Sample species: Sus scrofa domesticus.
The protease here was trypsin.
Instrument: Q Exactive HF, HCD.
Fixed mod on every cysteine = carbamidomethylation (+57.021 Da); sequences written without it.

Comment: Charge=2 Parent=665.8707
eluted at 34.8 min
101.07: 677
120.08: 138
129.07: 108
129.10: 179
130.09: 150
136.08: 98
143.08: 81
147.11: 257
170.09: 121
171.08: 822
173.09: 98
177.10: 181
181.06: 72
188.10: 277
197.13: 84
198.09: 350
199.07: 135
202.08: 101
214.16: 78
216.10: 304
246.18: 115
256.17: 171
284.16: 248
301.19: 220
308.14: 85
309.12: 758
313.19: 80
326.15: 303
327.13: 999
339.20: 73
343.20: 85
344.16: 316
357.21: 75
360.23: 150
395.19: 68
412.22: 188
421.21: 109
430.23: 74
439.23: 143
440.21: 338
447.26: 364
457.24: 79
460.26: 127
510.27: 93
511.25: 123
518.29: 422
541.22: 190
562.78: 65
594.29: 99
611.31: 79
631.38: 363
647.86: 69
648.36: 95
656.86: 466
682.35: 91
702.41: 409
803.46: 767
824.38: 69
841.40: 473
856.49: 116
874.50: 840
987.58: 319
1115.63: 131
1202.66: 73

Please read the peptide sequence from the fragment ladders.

Neutral precursor mass: 1329.727 Da, from m/z 665.8707 at charge 2+.

The y series goes from the C-terminus, and its starting value is water plus a proton (19.018):
y1 147.11: +128.09 = K
y2 246.18: +99.07 = V
y3 360.23: +114.05 = N
y4 447.26: +87.03 = S
y5 518.29: +71.03 = A
y6 631.38: +113.09 = L/I
y7 702.41: +71.03 = A
y8 803.46: +101.05 = T
y9 874.50: +71.04 = A
y10 987.58: +113.08 = L/I
y11 1115.63: +128.05 = Q
Last y -> MH+ (whole peptide): 215.10 = perhaps N + T, or Q + S (order unknown)

Start at 1.007 (a proton) and follow the b series from the N-terminus:
b2 216.10: +215.09 = perhaps N + T, or Q + S (order unknown)
b3 344.16: +128.06 = Q
b4 457.24: +113.08 = L/I

From these steps alone: [gap 215.09]QLATALASNVK. Each L may be isoleucine.

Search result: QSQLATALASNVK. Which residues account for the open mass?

215.09 Da is QS, whose residues add up to 215.091.
The peptide's calculated mass is 1329.725 Da.

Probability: 99%
Peak assignments: [(327.13, "b3-NH3"), (874.50, "y9"), (803.46, "y8"), (101.07, "a1"), (656.86, "p-H2O²⁺"), (518.29, "y5"), (702.41, "y7"), (447.26, "y4"), (631.38, "y6"), (198.09, "b2-H2O"), (440.21, "b4-NH3"), (987.58, "y10"), (344.16, "b3"), (216.10, "b2"), (326.15, "b3-H2O"), (188.10, "a2"), (147.11, "y1"), (129.10, "y1-H2O"), (256.17, "int(ALA)"), (130.09, "y1-NH3"), (360.23, "y3"), (439.23, "b4-H2O"), (199.07, "b2-NH3"), (1115.63, "y11"), (511.25, "b5-NH3"), (856.49, "y9-H2O"), (246.18, "y2"), (202.08, "int(SN)"), (173.09, "int(AT)"), (510.27, "b5-H2O"), (682.35, "b7-H2O"), (343.20, "y3-NH3"), (313.19, "int(QLA)"), (611.31, "b6-H2O"), (457.24, "b4"), (357.21, "int(LATA)"), (430.23, "y4-NH3")]